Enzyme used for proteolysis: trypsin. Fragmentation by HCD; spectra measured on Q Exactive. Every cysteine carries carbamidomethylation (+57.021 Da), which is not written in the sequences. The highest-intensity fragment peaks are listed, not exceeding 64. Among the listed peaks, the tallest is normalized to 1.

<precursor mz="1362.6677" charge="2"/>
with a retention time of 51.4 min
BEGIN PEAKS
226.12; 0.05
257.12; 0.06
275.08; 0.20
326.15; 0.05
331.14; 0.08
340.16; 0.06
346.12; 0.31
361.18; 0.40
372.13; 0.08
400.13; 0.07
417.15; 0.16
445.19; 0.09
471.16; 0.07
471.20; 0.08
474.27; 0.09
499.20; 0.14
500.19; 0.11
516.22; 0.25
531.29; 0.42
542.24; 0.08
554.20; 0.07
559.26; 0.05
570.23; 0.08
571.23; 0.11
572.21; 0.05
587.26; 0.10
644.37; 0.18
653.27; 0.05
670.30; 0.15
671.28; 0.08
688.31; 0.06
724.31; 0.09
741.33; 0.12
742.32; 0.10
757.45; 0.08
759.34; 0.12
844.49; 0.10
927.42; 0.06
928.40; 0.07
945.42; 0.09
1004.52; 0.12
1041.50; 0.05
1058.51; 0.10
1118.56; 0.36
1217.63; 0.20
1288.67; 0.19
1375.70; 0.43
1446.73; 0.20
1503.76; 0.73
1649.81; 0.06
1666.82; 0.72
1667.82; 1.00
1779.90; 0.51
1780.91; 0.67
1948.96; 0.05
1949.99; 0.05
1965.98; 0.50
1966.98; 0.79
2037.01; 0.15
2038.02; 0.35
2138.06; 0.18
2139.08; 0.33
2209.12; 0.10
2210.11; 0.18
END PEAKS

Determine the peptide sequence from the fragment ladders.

Neutral mass 2723.321 Da (precursor m/z 1362.6677, 2+).

With water plus a proton (19.018) as the starting point, the y ladder from the C-terminus reads:
y ion 361.18: +342.16 = a mass that would fit R + W
y ion 474.27: +113.09 = L/I
y ion 531.29: +57.02 = G
y ion 644.37: +113.08 = L/I
y ion 757.45: +113.08 = L/I
y ion 844.49: +87.04 = S
y ion 1004.52: +160.03 = C(+57.02)
y ion 1118.56: +114.04 = N
y ion 1217.63: +99.07 = V
y ion 1288.67: +71.04 = A
y ion 1375.70: +87.03 = S
y ion 1446.73: +71.03 = A
y ion 1503.76: +57.03 = G
y ion 1666.82: +163.06 = Y
y ion 1779.90: +113.08 = L/I
y ion 1965.98: +186.08 = W
y ion 2037.01: +71.03 = A
y ion 2138.06: +101.05 = T
y ion 2209.12: +71.06 = A
Step from the last y ion to MH+: 515.21 = an unread stretch

b ladder, starting at 1.007 for a proton, read from the N-terminus:
b ion 331.14: +330.13 = an unread stretch
b ion 445.19: +114.05 = N
b ion 516.22: +71.03 = A
b ion 587.26: +71.04 = A
b ion 688.31: +101.05 = T
b ion 759.34: +71.03 = A
b ion 945.42: +186.08 = W
b ion 1058.51: +113.09 = L/I

Sequence with mass gaps: <330.13>NAATAWLYGASAVNCSLLGL<342.16>. L = Leu or Ile.

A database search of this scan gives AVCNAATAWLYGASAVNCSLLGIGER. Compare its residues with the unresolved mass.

The gap of 330.13 is AVC(+57.02), calculated 330.136.
The gap of 342.16 is GER, calculated 342.165.
Total: 2723.316 Da calculated, 2723.321 Da from the precursor.

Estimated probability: 0.99
Peak assignments: 257.12 (internal NAA) | 275.08 (internal CN) | 331.14 (b3+) | 346.12 (internal CNA) | 361.18 (y3+) | 417.15 (internal CNAA) | 445.19 (b4+) | 474.27 (y4+) | 499.20 (b5-NH3+) | 516.22 (b5+) | 531.29 (y5+) | 559.26 (a6+) | 570.23 (b6-NH3+) | 587.26 (b6+) | 644.37 (y6+) | 670.30 (b7-H2O+) | 671.28 (b7-NH3+) | 688.31 (b7+) | 741.33 (b8-H2O+) | 742.32 (b8-NH3+) | 757.45 (y7+) | 759.34 (b8+) | 844.49 (y8+) | 927.42 (b9-H2O+) | 928.40 (b9-NH3+) | 945.42 (b9+) | 1004.52 (y9+) | 1058.51 (b10+) | 1118.56 (y10+) | 1217.63 (y11+) | 1288.67 (y12+) | 1375.70 (y13+) | 1446.73 (y14+) | 1503.76 (y15+) | 1649.81 (y16-NH3+) | 1666.82 (y16+) | 1667.82 (y16+ iso1) | 1779.90 (y17+) | 1780.91 (y17+ iso1) | 1948.96 (y18-NH3+) | 1965.98 (y18+) | 1966.98 (y18+ iso1) | 2037.01 (y19+) | 2038.02 (y19+ iso1) | 2138.06 (y20+) | 2139.08 (y20+ iso1) | 2209.12 (y21+) | 2210.11 (y21+ iso1)